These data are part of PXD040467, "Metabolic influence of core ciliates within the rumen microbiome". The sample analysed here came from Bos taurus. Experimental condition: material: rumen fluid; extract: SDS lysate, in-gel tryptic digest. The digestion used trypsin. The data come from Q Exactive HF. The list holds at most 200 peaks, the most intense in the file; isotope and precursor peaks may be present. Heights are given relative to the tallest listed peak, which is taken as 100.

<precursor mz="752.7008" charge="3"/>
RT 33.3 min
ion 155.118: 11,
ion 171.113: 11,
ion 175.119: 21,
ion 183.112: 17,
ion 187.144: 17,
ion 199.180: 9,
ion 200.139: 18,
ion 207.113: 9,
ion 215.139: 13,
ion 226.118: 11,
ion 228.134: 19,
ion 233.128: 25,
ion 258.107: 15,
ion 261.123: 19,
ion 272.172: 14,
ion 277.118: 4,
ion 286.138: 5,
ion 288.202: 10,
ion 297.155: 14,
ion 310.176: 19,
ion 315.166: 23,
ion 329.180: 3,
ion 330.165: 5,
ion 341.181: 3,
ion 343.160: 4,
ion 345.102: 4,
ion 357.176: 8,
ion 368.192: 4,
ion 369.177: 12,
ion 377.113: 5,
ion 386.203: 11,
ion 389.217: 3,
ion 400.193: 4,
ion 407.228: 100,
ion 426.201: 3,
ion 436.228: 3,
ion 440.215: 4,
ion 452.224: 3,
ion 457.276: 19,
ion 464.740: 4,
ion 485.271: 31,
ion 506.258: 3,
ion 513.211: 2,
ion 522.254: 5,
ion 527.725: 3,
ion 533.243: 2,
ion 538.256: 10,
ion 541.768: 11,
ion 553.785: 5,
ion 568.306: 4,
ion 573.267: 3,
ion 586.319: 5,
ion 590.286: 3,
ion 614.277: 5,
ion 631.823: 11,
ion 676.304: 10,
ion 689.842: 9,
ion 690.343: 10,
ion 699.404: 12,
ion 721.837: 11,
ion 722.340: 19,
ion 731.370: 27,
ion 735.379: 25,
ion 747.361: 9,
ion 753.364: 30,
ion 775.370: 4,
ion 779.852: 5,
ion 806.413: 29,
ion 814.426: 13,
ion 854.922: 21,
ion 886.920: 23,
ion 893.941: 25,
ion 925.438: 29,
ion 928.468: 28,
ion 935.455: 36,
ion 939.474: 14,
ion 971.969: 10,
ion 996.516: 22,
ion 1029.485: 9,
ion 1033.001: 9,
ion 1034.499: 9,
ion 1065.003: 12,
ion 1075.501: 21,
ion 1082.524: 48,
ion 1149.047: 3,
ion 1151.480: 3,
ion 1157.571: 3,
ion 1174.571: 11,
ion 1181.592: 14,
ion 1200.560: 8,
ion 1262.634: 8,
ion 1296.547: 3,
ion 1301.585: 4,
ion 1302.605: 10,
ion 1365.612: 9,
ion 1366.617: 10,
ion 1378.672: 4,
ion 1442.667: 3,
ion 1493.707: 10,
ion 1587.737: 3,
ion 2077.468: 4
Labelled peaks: y(2) +YK at 310.176, y(3) +P at 407.228, y(4) +D at 522.254, y(6) +GR at 735.379, y(6)++ at 368.192, y(7) +A at 806.413, y(8) +E at 935.455, y(9) +F at 1082.524, y(9)++ at 541.768, y(10) +V at 1181.592, y(13) +GGM(ox) at 1442.667, y(13)++ at 721.837, b(2) +KA at 200.139, b(3) +D at 315.166, b(4) +A at 386.203, b(5) +V at 485.271, b(6) +T at 586.319, b(7) +L at 699.404, b(8) +D at 814.426, b(9)++ +G at 436.228, b(10) +G at 928.468, b(10)++ at 464.740, b(11) +M(ox) at 1075.501, b(11)++ at 538.256, b(12) +V at 1174.571, b(18)++ at 925.438, y(3)-H2O at 389.217, y(13)-CH4SO at 1378.672, y(13)-CH4SO++ at 689.842, y(14)-CH4SO at 1493.707, b(2)-NH3 at 183.112, b(3)-H2O at 297.155, b(4)-NH3 at 369.177, b(6)-H2O at 568.306, a(5) at 457.276, prec-CH4SO+++ at 731.370, int. AV at 171.113, int. TL-CO at 187.144, int. TL at 215.139, int. PY-CO at 233.128, int. ADA at 258.107, int. PY at 261.123, int. FE at 277.118, int. DAV at 286.138, int. TLD at 330.165, int. LDGG at 343.160, int. ADAV at 357.176, int. DGGM(ox) at 377.113, int. AGRD at 400.193, y(13)-CH4SO++ isotope at 690.343
Possible identities:
1) KADAVTLDGGM(ox)VFEAGRDPYK: firm
Elemental formula: C98H154N26O33S
Calculated mass: 2255.0892 Da
Backbone bonds with an ion: 17 of 20
Residues the ladder does not order: K1-A2, G16-R17, Y20-K21